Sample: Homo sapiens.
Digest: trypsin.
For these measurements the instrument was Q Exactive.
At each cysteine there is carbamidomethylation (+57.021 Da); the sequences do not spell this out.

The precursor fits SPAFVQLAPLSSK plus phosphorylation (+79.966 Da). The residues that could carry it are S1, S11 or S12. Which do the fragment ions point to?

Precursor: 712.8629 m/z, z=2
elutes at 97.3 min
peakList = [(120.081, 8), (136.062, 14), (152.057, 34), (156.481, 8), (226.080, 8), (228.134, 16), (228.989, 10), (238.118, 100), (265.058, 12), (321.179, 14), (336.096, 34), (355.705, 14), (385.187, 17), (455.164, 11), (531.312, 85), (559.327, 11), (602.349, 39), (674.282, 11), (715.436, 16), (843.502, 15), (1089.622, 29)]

Site: S1. Peptide: S[Phospho]PAFVQLAPLSSK. When tested against b3 at 336.096, y5 at 531.312 and y6 at 602.349, the placement at S1 holds and the placement at S11 does not. The fragment evidence, b3 at 336.096, y5 at 531.312 and y6 at 602.349, agrees with S1 but not with S12.

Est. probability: 0.99
Ion assignments:
imm F	120.081
internal VQ	228.134
b3-98	238.118
b2	265.058
y3	321.179
b3	336.096
b4-98	385.187
y5	531.312
y6	602.349
y7	715.436
y8	843.502
y10	1089.622